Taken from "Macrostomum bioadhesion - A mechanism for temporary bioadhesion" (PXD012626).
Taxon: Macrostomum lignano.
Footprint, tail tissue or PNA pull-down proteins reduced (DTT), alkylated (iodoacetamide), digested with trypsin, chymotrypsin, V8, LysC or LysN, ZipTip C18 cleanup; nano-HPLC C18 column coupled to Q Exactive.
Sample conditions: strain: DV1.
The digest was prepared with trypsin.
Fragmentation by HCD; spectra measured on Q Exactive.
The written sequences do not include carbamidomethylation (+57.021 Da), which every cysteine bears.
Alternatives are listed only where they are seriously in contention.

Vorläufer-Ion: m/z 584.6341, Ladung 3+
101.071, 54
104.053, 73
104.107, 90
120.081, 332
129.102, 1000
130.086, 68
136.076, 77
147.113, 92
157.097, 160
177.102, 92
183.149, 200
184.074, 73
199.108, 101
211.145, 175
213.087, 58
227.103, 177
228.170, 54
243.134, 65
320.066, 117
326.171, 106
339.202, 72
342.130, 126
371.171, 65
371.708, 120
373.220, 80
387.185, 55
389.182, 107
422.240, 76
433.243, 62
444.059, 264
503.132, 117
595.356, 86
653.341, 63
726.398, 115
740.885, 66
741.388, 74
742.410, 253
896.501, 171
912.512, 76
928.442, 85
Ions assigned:
147.113 → y1 +K
422.240 → y4 +GFA
928.442 → y8
740.885 → y13++
157.097 → b2 +GV
130.086 → y1-NH3
129.102 → a2
326.171 → int. PEV
342.130 → int. DPE
120.081 → immonium F
136.076 → immonium Y
741.388 → y13++ isotope
Interpretation: GVDPEVVKYVEDGFAK [90%]
Calculated mass: 1750.8778 Da; Precursor error: +1.5 ppm; Share of listed intensity explained: 43%; Order not shown by the fragments: G1-V2, P4-K8, Y9-D12, G13-A15
Looks chimeric with: LRDPLMLGLPLQQEK (3+), giving b5 595.356, b6 726.398, y6 742.410, b8 896.501, y8 912.512